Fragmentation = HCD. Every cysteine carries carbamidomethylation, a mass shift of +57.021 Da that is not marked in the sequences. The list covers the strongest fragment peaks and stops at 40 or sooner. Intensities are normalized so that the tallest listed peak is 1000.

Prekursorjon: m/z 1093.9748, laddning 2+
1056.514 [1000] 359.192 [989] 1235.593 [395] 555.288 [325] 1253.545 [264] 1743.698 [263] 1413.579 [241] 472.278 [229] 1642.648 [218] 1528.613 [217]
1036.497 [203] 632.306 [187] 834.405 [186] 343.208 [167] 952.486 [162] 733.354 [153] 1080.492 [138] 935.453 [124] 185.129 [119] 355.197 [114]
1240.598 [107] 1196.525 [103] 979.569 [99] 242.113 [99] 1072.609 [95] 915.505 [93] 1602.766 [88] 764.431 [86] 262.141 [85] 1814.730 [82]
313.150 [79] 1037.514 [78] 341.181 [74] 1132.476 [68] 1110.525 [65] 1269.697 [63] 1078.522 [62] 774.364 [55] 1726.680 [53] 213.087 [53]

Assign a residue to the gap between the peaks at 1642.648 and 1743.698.
The observed gap, 101.050, agrees with the residue mass of threonine (T), 101.048.

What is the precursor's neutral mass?
2185.935 Da, the result of (m/z minus 1.00728) times 2.

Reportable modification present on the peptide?
None to report.

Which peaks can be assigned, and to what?
y2 = 262.141, y3 = 359.192, y4 = 472.278, y5 = 632.306, y6 = 733.354, y7 = 834.405, y8 = 935.453, y9 = 1036.497, y10 = 1196.525, y11 = 1253.545, y12 = 1413.579, y13 = 1528.613, y14 = 1642.648, y15 = 1743.698, y16 = 1814.730, b2 = 185.129, b8 = 774.364, y3-H2O = 341.181, y15-NH3 = 1726.680, b4-H2O = 355.197, internal-PD = 213.087

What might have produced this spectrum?
LASTATNDCGCTTTTCLPDK, probability 99%

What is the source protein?
von Willebrand factor (VWF, P04275), residues 2410 to 2429.

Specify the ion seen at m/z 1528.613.
For m/z 1528.613, the assignment is y13: the last 13 residues (DCGCTTTTCLPDK), charge 1+.